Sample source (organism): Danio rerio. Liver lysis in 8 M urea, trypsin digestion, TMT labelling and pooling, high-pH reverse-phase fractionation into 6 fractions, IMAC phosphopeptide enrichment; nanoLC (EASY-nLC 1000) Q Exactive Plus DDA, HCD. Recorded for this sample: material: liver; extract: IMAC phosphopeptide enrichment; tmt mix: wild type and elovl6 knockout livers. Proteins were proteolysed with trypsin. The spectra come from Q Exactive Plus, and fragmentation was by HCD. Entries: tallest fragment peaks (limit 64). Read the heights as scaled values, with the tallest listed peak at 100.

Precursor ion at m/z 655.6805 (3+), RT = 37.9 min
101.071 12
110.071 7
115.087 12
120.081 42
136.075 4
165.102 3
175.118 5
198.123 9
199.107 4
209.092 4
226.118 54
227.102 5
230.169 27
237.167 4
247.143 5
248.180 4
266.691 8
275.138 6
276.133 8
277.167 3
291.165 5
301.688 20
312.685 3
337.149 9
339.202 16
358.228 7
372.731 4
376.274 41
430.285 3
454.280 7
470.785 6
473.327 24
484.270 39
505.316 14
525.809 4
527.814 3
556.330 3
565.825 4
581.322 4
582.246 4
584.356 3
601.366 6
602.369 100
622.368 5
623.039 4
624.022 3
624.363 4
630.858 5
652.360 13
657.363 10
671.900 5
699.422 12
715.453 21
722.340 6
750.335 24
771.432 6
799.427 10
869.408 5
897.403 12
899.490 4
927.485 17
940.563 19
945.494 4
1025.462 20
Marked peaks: Q immonium (101.071), F immonium (120.081), QP-CO internal (198.123), PE-CO internal (199.107), PE-H2O internal (209.092), QP internal (226.118), PE internal (227.102), tag ion (230.169), FQ internal (276.133), y3 2+ (301.688), PQL internal (339.202), b1 (358.228), y1 (376.274), y6 2+ (470.785), b3-H3PO4 (484.270), y2 (505.316), y7-H2O 2+ (525.809), b4-H3PO4 (581.322), b3 (582.246), y3-H2O (584.356), y3 (602.369), b5-H3PO4 (652.360), y4 (715.453), a5 (722.340), b5 (750.335), b6-H3PO4 (799.427), a6 (869.408), b6 (897.403), b7-H3PO4 (927.485), y6 (940.563), b7 (1025.462)
Sequence: [TMT6plex]-QGS[Phospho]PAFQPQLPEK[TMT6plex] [high]
Mods: a TMT 6/10/11-plex tag on the N-terminus, phosphorylation on S3 and a TMT 6/10/11-plex tag on K13
Calculated monoisotopic mass: 1964.0174 Da
Residues the ladder does not order: G2-S3, P4-A5, P8-Q9